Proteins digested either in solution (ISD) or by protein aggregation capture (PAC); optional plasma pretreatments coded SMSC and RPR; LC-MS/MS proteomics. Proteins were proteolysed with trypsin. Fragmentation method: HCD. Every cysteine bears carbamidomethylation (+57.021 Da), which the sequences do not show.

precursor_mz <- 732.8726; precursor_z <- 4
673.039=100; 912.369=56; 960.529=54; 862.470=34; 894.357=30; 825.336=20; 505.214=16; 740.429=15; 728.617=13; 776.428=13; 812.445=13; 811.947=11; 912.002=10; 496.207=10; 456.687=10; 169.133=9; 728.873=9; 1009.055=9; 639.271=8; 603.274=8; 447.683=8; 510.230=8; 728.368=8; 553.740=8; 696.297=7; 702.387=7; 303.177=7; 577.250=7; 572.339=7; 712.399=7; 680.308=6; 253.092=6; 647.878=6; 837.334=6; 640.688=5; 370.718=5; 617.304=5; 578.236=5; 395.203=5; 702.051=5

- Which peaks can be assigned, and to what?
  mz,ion
572.339,y5
740.429,y7
370.718,y7^2+
647.878,y12^2+
712.399,y13^2+
776.428,y14^2+
811.947,y15^2+
862.470,y16^2+
912.002,y17^2+
960.529,y18^2+
640.688,y18^3+
1009.055,y19^2+
673.039,y19^3+
702.051,y20^3+
395.203,b4
510.230,b5
639.271,b6
696.297,b7
825.336,b8
912.369,b9
456.687,b9^2+
505.214,b10^2+
553.740,b11^2+
603.274,b12^2+
894.357,b9-H2O
447.683,b9-H2O^2+
496.207,b10-H2O^2+
680.308,b14-H2O^2+
728.368,p-H2O^4+
728.617,p-NH3^4+
253.092,int HD
702.387,y20^3+ M+1
728.873,p-NH3^4+ M+1
812.445,y15^2+ M+1

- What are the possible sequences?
  SAVHDEGESPPVTAQETTRPVPAPTNLK (99%)

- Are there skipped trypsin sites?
  The peptide contains none.